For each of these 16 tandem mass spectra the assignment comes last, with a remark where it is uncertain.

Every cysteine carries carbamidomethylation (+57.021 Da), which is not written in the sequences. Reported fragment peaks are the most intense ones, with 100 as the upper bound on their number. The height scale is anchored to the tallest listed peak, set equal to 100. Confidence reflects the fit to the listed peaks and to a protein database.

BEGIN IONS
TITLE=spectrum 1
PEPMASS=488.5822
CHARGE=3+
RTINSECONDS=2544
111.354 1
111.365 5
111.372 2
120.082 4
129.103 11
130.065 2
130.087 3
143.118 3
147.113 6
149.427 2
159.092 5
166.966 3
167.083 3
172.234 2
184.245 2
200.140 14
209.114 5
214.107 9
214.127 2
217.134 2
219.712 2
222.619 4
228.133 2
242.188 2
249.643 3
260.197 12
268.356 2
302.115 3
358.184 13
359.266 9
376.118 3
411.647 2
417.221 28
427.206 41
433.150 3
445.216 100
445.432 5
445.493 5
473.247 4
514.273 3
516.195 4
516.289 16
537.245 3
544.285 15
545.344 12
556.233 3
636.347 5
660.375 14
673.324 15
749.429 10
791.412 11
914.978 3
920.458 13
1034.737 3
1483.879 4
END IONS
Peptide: KSN[Deamidated]NVEMDWVLK (prob. 45%) / KSNN[Deamidated]VEMDWVLK (prob. 35%) / KSNNVEMDWVLK via the M+1 peak (prob. 10%)
Interpreted peaks for the first candidate: 147.113 y(1) +K, 260.197 y(2) +L, 359.266 y(3) +V, 545.344 y(4) +W, 660.375 y(5) +D, 791.412 y(6) +M, 920.458 y(7) +E, 673.324 b(6), 129.103 y(1)-18, 130.087 y(1)-17, 242.188 y(2)-18, 376.118 internal EMD, 159.092 imm. W

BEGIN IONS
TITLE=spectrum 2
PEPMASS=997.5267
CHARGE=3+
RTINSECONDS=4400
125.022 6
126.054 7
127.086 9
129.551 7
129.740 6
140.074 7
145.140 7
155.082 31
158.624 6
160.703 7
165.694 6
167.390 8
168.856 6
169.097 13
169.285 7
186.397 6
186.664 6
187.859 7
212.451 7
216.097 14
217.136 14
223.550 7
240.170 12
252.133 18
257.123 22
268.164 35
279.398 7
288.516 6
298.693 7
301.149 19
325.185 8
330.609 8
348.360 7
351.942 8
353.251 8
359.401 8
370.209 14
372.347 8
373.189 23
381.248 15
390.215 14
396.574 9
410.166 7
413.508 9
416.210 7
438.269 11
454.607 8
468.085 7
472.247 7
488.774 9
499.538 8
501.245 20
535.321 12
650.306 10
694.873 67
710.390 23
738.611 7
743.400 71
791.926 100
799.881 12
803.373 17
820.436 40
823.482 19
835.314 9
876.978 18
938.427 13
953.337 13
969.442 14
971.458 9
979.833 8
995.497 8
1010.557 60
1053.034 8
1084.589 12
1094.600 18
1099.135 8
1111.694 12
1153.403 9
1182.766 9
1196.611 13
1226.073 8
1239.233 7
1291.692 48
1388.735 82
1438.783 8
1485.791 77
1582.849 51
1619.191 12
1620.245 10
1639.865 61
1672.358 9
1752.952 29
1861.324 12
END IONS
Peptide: MLQQSTNPAPGILGPPPPSFHLGGPAVGPR (prob. 90%)
Interpreted peaks: 710.390 y(8), 823.482 y(9) +L, 1291.692 y(13), 1388.735 y(14) +P, 694.873 y(14)^2, 1485.791 y(15) +P, 743.400 y(15)^2, 1582.849 y(16) +P, 791.926 y(16)^2, 1639.865 y(17) +G, 820.436 y(17)^2, 1752.952 y(18) +L, 876.978 y(18)^2, 1010.557 y(21)^2 +PGI, 1094.600 y(23)^2 +PA, 373.189 b(3) +MLQ, 501.245 b(4) +Q, 803.373 b(7) +STN, 971.458 b(9) +PA, 217.136 a(2), 127.086 internal PG-28, 155.082 internal PG, 169.097 internal PA, 216.097 internal QS, 252.133 internal GPP, 257.123 internal QQ, 268.164 internal PGI, 325.185 internal LGGP, 370.209 internal LQQ, 381.248 internal PGIL, 438.269 internal PGILG, 535.321 internal PGILGP

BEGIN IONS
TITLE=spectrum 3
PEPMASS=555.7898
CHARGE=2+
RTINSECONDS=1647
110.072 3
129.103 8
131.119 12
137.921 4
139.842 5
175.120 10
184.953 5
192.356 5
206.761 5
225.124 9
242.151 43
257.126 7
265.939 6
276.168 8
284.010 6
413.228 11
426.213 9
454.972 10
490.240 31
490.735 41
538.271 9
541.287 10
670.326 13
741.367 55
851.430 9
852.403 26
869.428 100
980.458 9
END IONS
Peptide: IQQAEQHTR (prob. 99%)
Interpreted peaks: 175.120 y(1) +R, 276.168 y(2) +T, 413.228 y(3) +H, 541.287 y(4) +Q, 670.326 y(5) +E, 741.367 y(6) +A, 869.428 y(7) +Q, 242.151 b(2) +IQ, 852.403 y(7)-17, 426.213 y(7)-18^2, 980.458 y(8)-17, 490.240 y(8)-18^2, 490.735 y(8)-17^2, 225.124 b(2)-17, 257.126 internal QQ, 110.072 imm. H

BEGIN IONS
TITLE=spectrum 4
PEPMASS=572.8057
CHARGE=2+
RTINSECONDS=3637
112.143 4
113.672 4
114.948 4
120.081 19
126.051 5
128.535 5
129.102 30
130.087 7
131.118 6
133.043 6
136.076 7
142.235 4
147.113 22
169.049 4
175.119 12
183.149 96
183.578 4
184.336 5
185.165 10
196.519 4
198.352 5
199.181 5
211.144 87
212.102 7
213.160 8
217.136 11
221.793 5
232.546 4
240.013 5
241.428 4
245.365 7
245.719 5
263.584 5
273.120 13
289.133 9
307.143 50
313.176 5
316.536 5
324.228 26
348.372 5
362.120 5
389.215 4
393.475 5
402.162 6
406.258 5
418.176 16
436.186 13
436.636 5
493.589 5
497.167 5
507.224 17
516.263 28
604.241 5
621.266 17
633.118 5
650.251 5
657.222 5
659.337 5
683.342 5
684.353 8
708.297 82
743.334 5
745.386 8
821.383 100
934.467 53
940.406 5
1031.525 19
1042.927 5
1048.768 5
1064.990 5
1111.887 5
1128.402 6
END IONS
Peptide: LPLLSNAECK (prob. 99%)
Interpreted peaks: 147.113 y(1) +K, 307.143 y(2) +C, 436.186 y(3) +E, 507.224 y(4) +A, 621.266 y(5) +N, 708.297 y(6) +S, 821.383 y(7) +L, 934.467 y(8) +L, 1031.525 y(9) +P, 516.263 y(9)^2, 211.144 b(2) +LP, 324.228 b(3) +L, 129.102 y(1)-18, 130.087 y(1)-17, 289.133 y(2)-18, 418.176 y(3)-18, 604.241 y(5)-17, 183.149 a(2), 273.120 internal SNA, 402.162 internal SNAE, 133.043 imm. C(cam)

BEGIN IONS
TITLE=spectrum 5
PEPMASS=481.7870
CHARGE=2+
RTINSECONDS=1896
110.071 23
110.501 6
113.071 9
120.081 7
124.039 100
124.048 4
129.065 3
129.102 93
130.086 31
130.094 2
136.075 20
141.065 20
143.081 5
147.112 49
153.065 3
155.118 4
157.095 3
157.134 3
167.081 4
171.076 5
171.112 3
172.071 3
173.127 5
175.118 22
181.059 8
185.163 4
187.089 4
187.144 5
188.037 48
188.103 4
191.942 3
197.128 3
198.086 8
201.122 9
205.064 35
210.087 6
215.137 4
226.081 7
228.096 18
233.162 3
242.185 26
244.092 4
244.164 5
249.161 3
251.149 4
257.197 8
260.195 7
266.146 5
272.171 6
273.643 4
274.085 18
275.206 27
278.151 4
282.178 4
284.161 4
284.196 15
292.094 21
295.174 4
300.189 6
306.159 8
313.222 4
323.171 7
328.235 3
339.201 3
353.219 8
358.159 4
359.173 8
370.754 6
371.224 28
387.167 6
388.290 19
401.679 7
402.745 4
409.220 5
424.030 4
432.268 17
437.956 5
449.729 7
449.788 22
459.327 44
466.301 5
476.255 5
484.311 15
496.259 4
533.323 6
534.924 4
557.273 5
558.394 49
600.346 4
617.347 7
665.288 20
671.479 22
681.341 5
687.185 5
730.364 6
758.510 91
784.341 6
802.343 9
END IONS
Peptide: GM[Oxidation]SLVALKK (prob. 99%)
Interpreted peaks: 147.112 y(1) +K, 275.206 y(2) +K, 388.290 y(3) +L, 459.327 y(4) +A, 558.394 y(5) +V, 671.479 y(6) +L, 758.510 y(7) +S, 205.064 b(2) +GM[Oxidation], 292.094 b(3) +S, 129.102 y(1)-18, 130.086 y(1)-17, 257.197 y(2)-18, 370.754 y(7)-18^2, 141.065 b(2)-64, 228.096 b(3)-64, 274.085 b(3)-18, 387.167 b(4)-18, 557.273 b(6)-18, 449.788 precursor-64^2, 282.178 internal SLV-18, 284.196 internal LVA, 300.189 internal SLV, 313.222 internal ALK, 371.224 internal SLVA

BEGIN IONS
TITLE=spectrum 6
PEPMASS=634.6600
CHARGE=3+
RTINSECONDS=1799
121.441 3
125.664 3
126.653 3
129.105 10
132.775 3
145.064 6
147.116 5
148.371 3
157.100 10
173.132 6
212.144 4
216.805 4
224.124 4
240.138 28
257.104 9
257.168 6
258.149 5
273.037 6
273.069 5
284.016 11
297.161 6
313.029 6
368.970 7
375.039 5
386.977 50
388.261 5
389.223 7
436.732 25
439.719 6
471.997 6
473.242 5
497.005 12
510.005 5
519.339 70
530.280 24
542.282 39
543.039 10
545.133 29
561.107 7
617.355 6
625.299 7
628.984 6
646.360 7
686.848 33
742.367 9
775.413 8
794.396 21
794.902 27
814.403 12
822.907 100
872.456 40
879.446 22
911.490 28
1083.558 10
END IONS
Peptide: [Carbamyl]-TLGTNPGTEDIQFPIQK (prob. 85%)
Interpreted peaks: 388.261 y(3) +IQK, 686.848 y(12)^2, 794.396 y(14)^2 +TN, 822.907 y(15)^2 +G, 879.446 y(16)^2 +L, 258.149 b(2) +[Carbamyl]-TL, 814.403 y(15)-17^2, 240.138 b(2)-18, 297.161 b(3)-18, 628.984 precursor-17^3, 794.902 y(14)^2 iso1

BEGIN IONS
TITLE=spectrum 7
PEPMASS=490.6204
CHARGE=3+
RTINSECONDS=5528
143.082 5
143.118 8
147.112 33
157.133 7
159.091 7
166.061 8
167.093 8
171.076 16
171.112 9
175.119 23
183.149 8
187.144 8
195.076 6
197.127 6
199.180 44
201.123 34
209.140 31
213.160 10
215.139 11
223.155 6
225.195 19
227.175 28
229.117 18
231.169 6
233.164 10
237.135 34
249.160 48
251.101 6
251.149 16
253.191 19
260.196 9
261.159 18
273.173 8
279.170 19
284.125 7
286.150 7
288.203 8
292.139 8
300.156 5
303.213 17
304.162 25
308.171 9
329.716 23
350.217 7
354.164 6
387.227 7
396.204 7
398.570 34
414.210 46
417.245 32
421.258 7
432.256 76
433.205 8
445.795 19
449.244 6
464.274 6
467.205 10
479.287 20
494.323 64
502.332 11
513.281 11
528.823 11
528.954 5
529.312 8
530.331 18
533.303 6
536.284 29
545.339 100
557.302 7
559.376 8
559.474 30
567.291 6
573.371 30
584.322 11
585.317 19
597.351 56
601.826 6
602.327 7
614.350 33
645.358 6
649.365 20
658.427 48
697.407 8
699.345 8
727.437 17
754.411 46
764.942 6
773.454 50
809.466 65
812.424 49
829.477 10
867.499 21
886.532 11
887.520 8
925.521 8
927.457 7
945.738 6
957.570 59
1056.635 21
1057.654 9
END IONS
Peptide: YLHVALDLLERK (prob. 99%)
Interpreted peaks: 147.112 y(1) +K, 303.213 y(2) +R, 432.256 y(3) +E, 545.339 y(4) +L, 273.173 y(4)^2, 658.427 y(5) +L, 329.716 y(5)^2, 773.454 y(6) +D, 387.227 y(6)^2, 886.532 y(7) +L, 957.570 y(8) +A, 479.287 y(8)^2, 1056.635 y(9) +V, 528.823 y(9)^2, 597.351 y(10)^2 +H, 398.570 y(10)^3, 414.210 b(3) +YLH, 513.281 b(4) +V, 584.322 b(5) +A, 697.407 b(6) +L, 812.424 b(7) +D, 925.521 b(8) +L, 396.204 b(3)-18, 249.160 a(2), 300.156 internal ALD, 308.171 internal HVA, 350.217 internal LHV, 421.258 internal LHVA

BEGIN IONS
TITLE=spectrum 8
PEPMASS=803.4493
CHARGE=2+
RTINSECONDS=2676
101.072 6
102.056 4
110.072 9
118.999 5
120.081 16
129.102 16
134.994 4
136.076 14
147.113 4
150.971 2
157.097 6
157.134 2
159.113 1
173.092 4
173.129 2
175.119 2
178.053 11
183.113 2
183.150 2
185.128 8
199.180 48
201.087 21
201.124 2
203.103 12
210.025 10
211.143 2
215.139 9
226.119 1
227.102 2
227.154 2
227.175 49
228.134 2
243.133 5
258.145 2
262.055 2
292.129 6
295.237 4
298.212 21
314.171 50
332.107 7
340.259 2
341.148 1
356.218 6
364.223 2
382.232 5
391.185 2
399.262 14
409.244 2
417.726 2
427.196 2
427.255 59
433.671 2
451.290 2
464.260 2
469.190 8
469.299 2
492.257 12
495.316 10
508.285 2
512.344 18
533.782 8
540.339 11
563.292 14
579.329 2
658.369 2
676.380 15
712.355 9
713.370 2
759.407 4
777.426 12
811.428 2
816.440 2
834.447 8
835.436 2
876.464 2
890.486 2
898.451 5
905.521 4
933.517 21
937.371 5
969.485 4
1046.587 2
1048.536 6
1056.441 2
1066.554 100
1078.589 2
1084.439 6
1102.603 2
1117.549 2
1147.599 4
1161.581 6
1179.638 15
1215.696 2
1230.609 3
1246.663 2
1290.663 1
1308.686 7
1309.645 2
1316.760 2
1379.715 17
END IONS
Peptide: LLAELPASVHALTGVD (prob. 99%)
Interpreted peaks: 391.185 y(4), 712.355 y(7) +HAL, 811.428 y(8) +V, 898.451 y(9) +S, 969.485 y(10) +A, 1066.554 y(11) +P, 533.782 y(11)^2, 1179.638 y(12) +L, 1308.686 y(13) +E, 1379.715 y(14) +A, 227.175 b(2) +LL, 298.212 b(3) +A, 427.255 b(4) +E, 540.339 b(5) +L, 1215.696 b(12), 1316.760 b(13) +T, 1048.536 y(11)-18, 1290.663 y(13)-18, 409.244 b(4)-18, 199.180 a(2), 399.262 a(4), 512.344 a(5), 129.102 internal GV-28, 157.097 internal GV, 157.134 internal LA-28, 173.092 internal AE-28, 183.150 internal LP-28, 185.128 internal LA, 201.087 internal AE, 211.143 internal LP, 215.139 internal LT, 243.133 internal EL, 258.145 internal ASV, 314.171 internal LAE, 492.257 internal PASVH, 563.292 internal PASVHA, 102.056 imm. E, 110.072 imm. H

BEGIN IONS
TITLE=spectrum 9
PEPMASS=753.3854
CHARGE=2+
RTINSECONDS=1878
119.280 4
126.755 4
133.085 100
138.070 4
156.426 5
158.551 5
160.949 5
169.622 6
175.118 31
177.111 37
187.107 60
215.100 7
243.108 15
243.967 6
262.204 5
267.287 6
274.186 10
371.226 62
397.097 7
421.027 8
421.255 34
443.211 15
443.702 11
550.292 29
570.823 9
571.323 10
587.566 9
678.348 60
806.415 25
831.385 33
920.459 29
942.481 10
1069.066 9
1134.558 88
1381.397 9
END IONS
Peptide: [Carbamyl]-TVKDVNQQEFVR (prob. 99%)
Interpreted peaks: 175.118 y(1) +R, 274.186 y(2) +V, 421.255 y(3) +F, 550.292 y(4) +E, 678.348 y(5) +Q, 806.415 y(6) +Q, 920.459 y(7) +N, 1134.558 y(9) +DV

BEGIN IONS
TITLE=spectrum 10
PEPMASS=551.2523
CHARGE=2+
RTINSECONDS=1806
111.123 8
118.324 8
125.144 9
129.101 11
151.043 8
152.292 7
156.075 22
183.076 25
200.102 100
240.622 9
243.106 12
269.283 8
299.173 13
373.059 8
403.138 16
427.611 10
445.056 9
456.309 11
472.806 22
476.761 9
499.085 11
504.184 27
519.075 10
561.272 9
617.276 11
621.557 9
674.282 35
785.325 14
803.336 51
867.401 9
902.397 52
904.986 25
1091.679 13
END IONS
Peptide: AQVEGLTCSH (prob. 99%)
Interpreted peaks: 156.075 y(1) +H, 243.106 y(2) +S, 403.138 y(3) +C, 504.184 y(4) +T, 617.276 y(5) +L, 674.282 y(6) +G, 803.336 y(7) +E, 902.397 y(8) +V, 200.102 b(2) +AQ, 299.173 b(3) +V, 785.325 y(7)-18, 183.076 b(2)-17

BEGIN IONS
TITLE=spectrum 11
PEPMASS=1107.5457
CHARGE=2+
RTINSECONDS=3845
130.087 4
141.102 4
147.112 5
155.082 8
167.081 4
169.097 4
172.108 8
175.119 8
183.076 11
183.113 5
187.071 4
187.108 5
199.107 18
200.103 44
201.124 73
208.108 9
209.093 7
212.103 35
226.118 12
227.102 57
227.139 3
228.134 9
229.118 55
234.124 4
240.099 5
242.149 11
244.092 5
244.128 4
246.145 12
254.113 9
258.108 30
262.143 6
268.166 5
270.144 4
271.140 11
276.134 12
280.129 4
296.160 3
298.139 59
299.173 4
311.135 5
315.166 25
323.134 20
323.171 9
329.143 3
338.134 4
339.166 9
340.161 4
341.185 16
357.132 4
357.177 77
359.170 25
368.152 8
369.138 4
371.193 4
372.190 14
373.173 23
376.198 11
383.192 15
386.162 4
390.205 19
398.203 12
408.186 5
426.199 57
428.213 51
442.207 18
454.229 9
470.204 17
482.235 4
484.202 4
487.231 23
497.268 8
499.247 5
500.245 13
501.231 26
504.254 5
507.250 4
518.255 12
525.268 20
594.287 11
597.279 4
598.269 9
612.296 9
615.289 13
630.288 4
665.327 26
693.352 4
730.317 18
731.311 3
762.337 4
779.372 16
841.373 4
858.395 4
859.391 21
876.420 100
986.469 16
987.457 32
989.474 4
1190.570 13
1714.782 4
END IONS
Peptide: DLQAAPEAQVSVQPNFQQDK via the M+1 peak (prob. 85%)
Interpreted peaks: 147.112 y(1) +K, 262.143 y(2) +D, 390.205 y(3) +Q, 518.255 y(4) +Q, 665.327 y(5) +F, 779.372 y(6) +N, 876.420 y(7) +P, 1190.570 y(10) +SVQ, 229.118 b(2) +DL, 357.177 b(3) +Q, 428.213 b(4) +A, 499.247 b(5) +A, 130.087 y(1)-17, 244.128 y(2)-18, 372.190 y(3)-18, 373.173 y(3)-17, 500.245 y(4)-18, 501.231 y(4)-17, 762.337 y(6)-17, 858.395 y(7)-18, 859.391 y(7)-17, 986.469 y(8)-18, 987.457 y(8)-17, 339.166 b(3)-18, 201.124 a(2), 141.102 internal AP-28, 169.097 internal AP, 172.108 internal QA-28, 187.108 internal VS, 199.107 internal PE-28, 200.103 internal QA, 209.093 internal PE-18, 212.103 internal PN, 226.118 internal QP, 227.102 internal PE, 228.134 internal QV, 242.149 internal LQ, 244.092 internal QD, 271.140 internal QAA, 276.134 internal FQ, 280.129 internal APE-18, 298.139 internal APE, 299.173 internal AQV, 311.135 internal EAQ-18, 315.166 internal QVS, 329.143 internal EAQ, 340.161 internal QPN, 359.170 internal PNF, 426.199 internal PEAQ, 487.231 internal QPNF, 525.268 internal PEAQV, 612.296 internal PEAQVS, 615.289 internal PNFQQ, 730.317 internal PNFQQD

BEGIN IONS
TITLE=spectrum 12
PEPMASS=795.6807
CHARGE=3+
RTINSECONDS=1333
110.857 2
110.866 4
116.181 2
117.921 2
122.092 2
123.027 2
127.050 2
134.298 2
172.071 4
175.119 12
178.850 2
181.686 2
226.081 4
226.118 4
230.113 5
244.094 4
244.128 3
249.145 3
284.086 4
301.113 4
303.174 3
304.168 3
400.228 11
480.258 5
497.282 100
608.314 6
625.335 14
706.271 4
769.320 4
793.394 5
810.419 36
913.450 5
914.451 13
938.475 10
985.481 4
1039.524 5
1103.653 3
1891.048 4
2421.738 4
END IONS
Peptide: GNEEDKENQGDETQGQQPPQR via the M+1 peak (prob. 90%)
Interpreted peaks: 175.119 y(1) +R, 303.174 y(2) +Q, 400.228 y(3) +P, 497.282 y(4) +P, 249.145 y(4)^2, 625.335 y(5) +Q, 810.419 y(7) +GQ, 938.475 y(8) +Q, 1039.524 y(9) +T, 172.071 b(2) +GN, 301.113 b(3) +E, 480.258 y(4)-17, 608.314 y(5)-17, 793.394 y(7)-17, 284.086 b(3)-17, 226.081 internal NE-18, 226.118 internal QP, 230.113 internal TQ, 244.094 internal NE, 244.128 internal DK

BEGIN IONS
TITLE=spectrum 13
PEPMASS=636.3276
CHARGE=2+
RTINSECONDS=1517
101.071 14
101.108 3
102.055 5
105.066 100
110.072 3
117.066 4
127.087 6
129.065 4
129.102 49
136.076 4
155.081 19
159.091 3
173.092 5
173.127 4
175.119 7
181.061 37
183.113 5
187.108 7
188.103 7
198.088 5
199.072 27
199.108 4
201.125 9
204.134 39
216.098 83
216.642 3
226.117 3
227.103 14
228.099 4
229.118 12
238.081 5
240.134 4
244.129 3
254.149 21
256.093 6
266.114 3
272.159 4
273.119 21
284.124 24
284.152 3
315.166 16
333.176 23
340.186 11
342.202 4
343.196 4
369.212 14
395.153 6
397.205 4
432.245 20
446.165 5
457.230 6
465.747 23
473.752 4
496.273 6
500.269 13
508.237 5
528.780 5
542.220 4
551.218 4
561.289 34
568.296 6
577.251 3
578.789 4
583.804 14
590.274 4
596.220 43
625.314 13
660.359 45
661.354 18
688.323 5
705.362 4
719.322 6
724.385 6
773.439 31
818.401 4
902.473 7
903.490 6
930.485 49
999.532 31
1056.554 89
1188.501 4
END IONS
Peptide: SQGPEIVEVEKG (prob. 99%)
Interpreted peaks: 204.134 y(2) +KG, 333.176 y(3) +E, 432.245 y(4) +V, 561.289 y(5) +E, 660.359 y(6) +V, 773.439 y(7) +I, 902.473 y(8) +E, 999.532 y(9) +P, 500.269 y(9)^2, 1056.554 y(10) +G, 528.780 y(10)^2, 216.098 b(2) +SQ, 273.119 b(3) +G, 187.108 y(2)-17, 315.166 y(3)-18, 583.804 y(11)-18^2, 198.088 b(2)-18, 199.072 b(2)-17, 256.093 b(3)-17, 188.103 a(2), 127.087 internal GP-28, 155.081 internal GP, 199.108 internal PE-28, 201.125 internal VE-28, 227.103 internal PE, 229.118 internal VE, 266.114 internal GPE-18, 284.124 internal GPE, 340.186 internal PEI, 342.202 internal EIV, 397.205 internal GPEI, 457.230 internal VEVE, 568.296 internal PEIVE, 101.071 imm. Q, 101.108 imm. K, 102.055 imm. E

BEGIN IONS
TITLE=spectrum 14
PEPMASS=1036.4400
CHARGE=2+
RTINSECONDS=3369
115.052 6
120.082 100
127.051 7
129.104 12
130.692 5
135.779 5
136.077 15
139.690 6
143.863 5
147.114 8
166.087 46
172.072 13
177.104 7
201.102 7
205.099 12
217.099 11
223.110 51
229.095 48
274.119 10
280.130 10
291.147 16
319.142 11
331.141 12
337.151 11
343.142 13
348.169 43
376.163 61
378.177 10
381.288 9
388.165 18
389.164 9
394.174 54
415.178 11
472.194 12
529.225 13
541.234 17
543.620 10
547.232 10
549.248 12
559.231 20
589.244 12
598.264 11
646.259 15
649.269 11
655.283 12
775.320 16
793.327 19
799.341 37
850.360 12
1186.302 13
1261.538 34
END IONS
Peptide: GGGFGGGSSFGGGSGFSGGGFGGGGF (prob. 99%)
Interpreted peaks: 166.087 y(1) +F, 223.110 y(2) +G, 280.130 y(3) +G, 337.151 y(4) +G, 394.174 y(5) +G, 598.264 y(7) +GF, 655.283 y(8) +G, 799.341 y(10) +SG, 1261.538 y(16), 115.052 b(2) +GG, 172.072 b(3) +G, 319.142 b(4) +F, 376.163 b(5) +G, 205.099 y(2)-18, 415.178 b(6)-18, 472.194 b(7)-18, 559.231 b(8)-18, 646.259 b(9)-18, 793.327 b(10)-18, 850.360 b(11)-18, 291.147 a(4), 348.169 a(5), 229.095 internal GGGG, 120.082 imm. F

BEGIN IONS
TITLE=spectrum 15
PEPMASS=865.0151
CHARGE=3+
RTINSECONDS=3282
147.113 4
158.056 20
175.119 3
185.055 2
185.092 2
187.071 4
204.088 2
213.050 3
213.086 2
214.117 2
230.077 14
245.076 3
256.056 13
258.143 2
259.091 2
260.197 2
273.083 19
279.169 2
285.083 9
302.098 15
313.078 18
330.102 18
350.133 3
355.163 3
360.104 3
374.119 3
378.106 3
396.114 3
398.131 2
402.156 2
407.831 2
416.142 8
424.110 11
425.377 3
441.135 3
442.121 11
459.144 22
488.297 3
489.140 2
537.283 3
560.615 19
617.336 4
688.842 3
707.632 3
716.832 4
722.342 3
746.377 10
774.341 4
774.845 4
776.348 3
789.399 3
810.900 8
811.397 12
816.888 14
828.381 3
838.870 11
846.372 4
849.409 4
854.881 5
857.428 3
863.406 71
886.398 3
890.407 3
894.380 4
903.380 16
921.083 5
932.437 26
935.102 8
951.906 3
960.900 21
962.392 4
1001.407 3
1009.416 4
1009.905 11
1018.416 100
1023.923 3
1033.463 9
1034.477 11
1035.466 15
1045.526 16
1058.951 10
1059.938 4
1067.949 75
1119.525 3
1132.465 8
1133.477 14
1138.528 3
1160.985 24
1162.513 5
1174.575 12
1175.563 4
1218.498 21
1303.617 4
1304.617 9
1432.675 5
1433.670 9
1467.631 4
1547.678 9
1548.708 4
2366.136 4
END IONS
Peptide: [Carbamyl]-NDGEVDDEEDEEELGEEERGQK (prob. 99%)
Interpreted peaks: 147.113 y(1) +K, 488.297 y(4) +RGQ, 617.336 y(5) +E, 746.377 y(6) +E, 932.437 y(8) +GE, 1045.526 y(9) +L, 1174.575 y(10) +E, 1303.617 y(11) +E, 1432.675 y(12) +E, 716.832 y(12)^2, 1547.678 y(13) +D, 774.341 y(13)^2, 838.870 y(14)^2 +E, 903.380 y(15)^2 +E, 960.900 y(16)^2 +D, 1018.416 y(17)^2 +D, 1067.949 y(18)^2 +V, 1132.465 y(19)^2 +E, 1160.985 y(20)^2 +G, 1218.498 y(21)^2 +D, 158.056 b(1) +[Carbamyl]-N, 273.083 b(2) +D, 330.102 b(3) +G, 459.144 b(4) +E, 258.143 y(2)-17, 857.428 y(7)-18, 894.380 y(15)-18^2, 951.906 y(16)-18^2, 1009.416 y(17)-18^2, 1009.905 y(17)-17^2, 1058.951 y(18)-18^2, 256.056 b(2)-17, 313.078 b(3)-17, 441.135 b(4)-18, 442.121 b(4)-17, 187.071 internal GE, 245.076 internal DE, 259.091 internal EE, 302.098 internal DGE, 360.104 internal DDE, 374.119 internal DEE, 774.845 y(13)^2 iso1, 1433.670 y(12) iso1

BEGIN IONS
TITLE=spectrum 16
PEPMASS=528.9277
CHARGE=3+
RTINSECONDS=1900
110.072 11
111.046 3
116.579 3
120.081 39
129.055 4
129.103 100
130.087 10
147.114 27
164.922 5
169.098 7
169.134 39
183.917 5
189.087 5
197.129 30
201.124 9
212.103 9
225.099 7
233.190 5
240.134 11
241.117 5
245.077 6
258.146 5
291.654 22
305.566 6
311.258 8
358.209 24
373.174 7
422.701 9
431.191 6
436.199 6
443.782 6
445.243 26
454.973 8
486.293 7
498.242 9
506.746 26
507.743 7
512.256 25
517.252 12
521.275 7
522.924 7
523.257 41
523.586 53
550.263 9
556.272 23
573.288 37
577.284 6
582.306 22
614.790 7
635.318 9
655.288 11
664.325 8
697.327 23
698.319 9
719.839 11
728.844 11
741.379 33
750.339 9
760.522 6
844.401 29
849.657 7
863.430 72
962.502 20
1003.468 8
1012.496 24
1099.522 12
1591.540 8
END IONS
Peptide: KEDLSPAFDHSPNK (prob. 99%)
Interpreted peaks: 147.114 y(1) +K, 358.209 y(3) +PN, 445.243 y(4) +S, 582.306 y(5) +H, 291.654 y(5)^2, 697.327 y(6) +D, 844.401 y(7) +F, 422.701 y(7)^2, 1012.496 y(9) +PA, 506.746 y(9)^2, 1099.522 y(10) +S, 550.263 y(10)^2, 664.325 y(12)^2 +DL, 728.844 y(13)^2 +E, 258.146 b(2) +KE, 373.174 b(3) +D, 573.288 b(5) +LS, 741.379 b(7) +PA, 1003.468 b(9) +FD, 719.839 b(13)^2, 129.103 y(1)-18, 130.087 y(1)-17, 498.242 y(9)-17^2, 240.134 b(2)-18, 241.117 b(2)-17, 556.272 b(5)-17, 522.924 precursor-18^3, 523.257 precursor-17^3, 169.098 internal PA, 201.124 internal LS, 212.103 internal PN, 225.099 internal HS, 245.077 internal ED, 436.199 internal HSPN, 655.288 internal PAFDHS, 110.072 imm. H, 120.081 imm. F, 523.586 precursor-17^3 iso1

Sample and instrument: Taxonomy: Homo sapiens. Tandem mass spectra were obtained by HCD.